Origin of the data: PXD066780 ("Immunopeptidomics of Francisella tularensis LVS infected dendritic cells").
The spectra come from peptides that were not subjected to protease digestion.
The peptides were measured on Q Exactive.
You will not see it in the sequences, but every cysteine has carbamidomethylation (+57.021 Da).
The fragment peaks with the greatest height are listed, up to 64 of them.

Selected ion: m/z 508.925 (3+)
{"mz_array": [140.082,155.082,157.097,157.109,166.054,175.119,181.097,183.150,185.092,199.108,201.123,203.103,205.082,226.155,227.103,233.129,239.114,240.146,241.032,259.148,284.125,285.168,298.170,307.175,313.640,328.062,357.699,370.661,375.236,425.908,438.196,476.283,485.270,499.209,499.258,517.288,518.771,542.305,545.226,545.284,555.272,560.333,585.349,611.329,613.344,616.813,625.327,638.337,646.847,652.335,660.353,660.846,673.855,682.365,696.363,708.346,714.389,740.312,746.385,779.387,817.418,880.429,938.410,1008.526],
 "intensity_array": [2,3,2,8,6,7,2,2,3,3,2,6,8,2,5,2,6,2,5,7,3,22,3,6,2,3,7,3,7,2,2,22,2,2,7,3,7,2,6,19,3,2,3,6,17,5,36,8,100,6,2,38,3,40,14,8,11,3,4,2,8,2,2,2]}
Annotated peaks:
- y(2) +AD, 205.082
- y(7), 746.385
- y(8) +A, 817.418
- b(2) +RQ, 285.168
- b(4) +PY, 545.284
- b(5) +Y, 708.346
- b(6) +A, 779.387
- b(7) +T, 880.429
- b(8)^2+ +R, 518.771
- b(10)^2+ +VN, 625.327
- b(11)^2+ +A, 660.846
- b(12)^2+ +A, 696.363
- b(10)-NH3^2+, 616.813
- b(11)-NH3^2+, 652.335
- a(4), 517.288
Hits: {"RQPYYATRVNAAD": "99%"}
Intensity explained: 34%
From protein: Tyrosine-protein phosphatase non-receptor type 6 (Ptpn6, P29351)
Residues: 210-222
Taxon: Mus musculus